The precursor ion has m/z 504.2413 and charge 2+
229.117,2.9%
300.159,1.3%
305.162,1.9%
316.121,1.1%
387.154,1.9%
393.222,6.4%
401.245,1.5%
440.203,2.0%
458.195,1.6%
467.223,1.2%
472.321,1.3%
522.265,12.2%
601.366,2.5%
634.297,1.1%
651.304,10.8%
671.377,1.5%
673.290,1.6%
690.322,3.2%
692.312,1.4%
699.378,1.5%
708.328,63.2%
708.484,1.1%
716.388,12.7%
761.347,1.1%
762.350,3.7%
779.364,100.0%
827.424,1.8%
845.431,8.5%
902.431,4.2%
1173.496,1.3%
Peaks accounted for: 393.222 = y3 +AFR, 522.265 = y4 +E, 651.304 = y5 +E, 708.328 = y6 +G, 779.364 = y7 +A, 229.117 = b2 +DL, 305.162 = y2-NH3, 690.322 = y6-H2O, 761.347 = y7-H2O
Possible peptides:
* DLAGEEAFR (prob. 99%)
PTMs: none
Molecular formula: C43H66N12O16
Share of listed intensity explained: 79%
Protein: Zinc finger protein 185 (ZNF185, O15231)
Position in protein: 324-332
Taxon: Homo sapiens
Neutral mass: 1006.468 Da

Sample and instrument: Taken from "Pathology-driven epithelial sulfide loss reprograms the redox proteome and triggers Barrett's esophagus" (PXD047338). Sample species: Homo sapiens. Experimental condition: material: esophageal biopsy. Peptides were generated by digestion with trypsin. The instrument was timsTOF Pro 2.